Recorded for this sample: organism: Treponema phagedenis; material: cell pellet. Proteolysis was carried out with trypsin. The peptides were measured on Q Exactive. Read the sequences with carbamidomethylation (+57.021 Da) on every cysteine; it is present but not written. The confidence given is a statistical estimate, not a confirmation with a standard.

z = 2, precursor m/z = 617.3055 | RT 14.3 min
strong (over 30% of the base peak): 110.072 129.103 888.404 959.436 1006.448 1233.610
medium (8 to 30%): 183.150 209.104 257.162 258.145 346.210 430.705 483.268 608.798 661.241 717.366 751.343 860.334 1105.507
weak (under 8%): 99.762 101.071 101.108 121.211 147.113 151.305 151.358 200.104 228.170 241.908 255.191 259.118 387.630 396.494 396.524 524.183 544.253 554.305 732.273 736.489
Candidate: KVCEYAHAQK - firm
Calculated monoisotopic mass: 1232.5972 Da
Share of listed intensity explained: 83%
Backbone bonds with an ion: 8 of 9
Residues the ladder does not order: C3-E4
Peak annotations: 101.071 -> imm. Q, 101.108 -> a1, 110.072 -> imm. H, 129.103 -> y1-H2O, 147.113 -> y1, 200.104 -> int AQ, 209.104 -> int AH, 228.170 -> b2, 257.162 -> y2-H2O, 258.145 -> y2-NH3, 346.210 -> y3, 483.268 -> y4, 524.183 -> int CEYA, 544.253 -> b9(2+), 554.305 -> y5, 608.798 -> p-NH3(2+), 717.366 -> y6, 751.343 -> b6, 888.404 -> b7, 959.436 -> b8, 1006.448 -> y8, 1105.507 -> y9, 1233.610 -> p